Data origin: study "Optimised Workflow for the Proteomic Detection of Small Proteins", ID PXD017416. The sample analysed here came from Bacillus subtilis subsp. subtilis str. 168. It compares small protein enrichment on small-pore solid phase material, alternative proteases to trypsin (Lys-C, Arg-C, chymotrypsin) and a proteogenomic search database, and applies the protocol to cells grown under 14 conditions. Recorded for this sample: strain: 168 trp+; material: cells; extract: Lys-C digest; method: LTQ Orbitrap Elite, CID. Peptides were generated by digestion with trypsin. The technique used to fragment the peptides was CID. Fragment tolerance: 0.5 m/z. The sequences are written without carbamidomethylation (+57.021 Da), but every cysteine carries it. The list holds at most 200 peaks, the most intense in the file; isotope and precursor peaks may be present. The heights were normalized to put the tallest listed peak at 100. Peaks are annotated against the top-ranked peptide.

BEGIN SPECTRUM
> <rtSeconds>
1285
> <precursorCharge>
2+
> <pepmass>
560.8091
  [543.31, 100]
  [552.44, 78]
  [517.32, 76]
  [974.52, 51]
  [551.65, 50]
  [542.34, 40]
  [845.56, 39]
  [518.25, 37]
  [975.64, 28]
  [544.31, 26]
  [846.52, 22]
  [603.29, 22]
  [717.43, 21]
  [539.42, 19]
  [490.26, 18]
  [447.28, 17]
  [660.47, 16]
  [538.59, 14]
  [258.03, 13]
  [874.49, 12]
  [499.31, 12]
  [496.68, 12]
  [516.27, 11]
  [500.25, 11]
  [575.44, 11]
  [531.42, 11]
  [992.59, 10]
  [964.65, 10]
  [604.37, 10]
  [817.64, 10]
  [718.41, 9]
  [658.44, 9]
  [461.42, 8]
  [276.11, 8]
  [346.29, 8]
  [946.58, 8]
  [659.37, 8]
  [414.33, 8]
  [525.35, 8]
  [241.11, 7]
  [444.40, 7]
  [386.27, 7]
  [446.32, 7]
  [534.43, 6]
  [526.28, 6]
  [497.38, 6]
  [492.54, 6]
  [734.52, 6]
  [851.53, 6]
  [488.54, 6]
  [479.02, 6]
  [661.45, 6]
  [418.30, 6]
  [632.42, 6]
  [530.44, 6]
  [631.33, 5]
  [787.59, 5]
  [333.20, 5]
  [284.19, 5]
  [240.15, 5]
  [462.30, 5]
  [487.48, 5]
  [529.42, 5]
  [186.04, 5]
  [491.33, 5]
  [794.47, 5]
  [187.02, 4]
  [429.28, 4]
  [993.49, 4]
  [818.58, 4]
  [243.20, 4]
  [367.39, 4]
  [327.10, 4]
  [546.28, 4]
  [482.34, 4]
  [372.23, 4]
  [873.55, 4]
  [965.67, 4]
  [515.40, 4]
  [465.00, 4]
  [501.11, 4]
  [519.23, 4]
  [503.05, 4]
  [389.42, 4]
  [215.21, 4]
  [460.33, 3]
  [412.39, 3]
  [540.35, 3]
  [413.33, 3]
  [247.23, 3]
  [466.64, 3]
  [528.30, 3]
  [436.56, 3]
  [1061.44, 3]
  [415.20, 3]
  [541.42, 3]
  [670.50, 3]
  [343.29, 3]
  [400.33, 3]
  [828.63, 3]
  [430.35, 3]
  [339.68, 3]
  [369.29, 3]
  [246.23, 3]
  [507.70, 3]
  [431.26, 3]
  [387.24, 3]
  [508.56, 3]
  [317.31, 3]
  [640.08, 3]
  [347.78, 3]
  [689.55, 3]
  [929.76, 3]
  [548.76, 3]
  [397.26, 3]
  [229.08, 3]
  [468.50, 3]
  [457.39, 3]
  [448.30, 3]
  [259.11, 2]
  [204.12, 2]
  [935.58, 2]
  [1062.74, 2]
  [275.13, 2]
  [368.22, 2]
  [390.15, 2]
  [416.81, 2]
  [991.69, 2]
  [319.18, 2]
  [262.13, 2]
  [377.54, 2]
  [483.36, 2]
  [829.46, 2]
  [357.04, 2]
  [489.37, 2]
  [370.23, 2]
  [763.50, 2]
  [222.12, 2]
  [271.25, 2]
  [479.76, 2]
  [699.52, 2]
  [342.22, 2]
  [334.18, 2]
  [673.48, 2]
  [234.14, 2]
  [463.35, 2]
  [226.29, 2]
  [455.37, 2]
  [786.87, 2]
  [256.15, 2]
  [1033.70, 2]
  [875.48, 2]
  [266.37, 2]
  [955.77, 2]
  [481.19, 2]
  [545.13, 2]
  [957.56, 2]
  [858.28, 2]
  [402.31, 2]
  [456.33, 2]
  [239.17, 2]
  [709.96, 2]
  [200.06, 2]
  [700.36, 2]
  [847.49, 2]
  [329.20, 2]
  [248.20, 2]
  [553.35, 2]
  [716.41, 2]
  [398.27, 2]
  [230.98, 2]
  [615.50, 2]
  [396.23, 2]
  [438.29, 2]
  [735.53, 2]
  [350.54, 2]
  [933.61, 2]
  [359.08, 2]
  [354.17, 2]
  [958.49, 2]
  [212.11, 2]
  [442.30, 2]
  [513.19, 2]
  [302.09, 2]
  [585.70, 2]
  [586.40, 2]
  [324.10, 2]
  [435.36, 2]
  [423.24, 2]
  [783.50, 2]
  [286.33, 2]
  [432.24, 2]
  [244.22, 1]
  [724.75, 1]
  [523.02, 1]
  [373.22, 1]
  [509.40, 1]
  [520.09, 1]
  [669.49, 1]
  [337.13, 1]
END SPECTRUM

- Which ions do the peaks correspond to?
  276.11 y2 +EK, 461.42 y4 +GQ, 518.25 y5 +G, 631.33 y6 +I, 794.47 y7 +Y, 851.53 y8 +G, 964.65 y9 +L, 490.26 b4, 603.29 b5 +I, 660.47 b6 +G, 717.43 b7 +G, 845.56 b8 +Q, 974.52 b9 +E, 946.58 y9-H2O or a9, 551.65 precursor-H2O²⁺, 491.33 b4 isotope, 519.23 y5 isotope, 604.37 b5 isotope, 661.45 b6 isotope, 718.41 b7 isotope, 846.52 b8 isotope, 965.67 y9 isotope, 975.64 b9 isotope

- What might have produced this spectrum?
  RLGYIGGQEK
Confidence: 0.99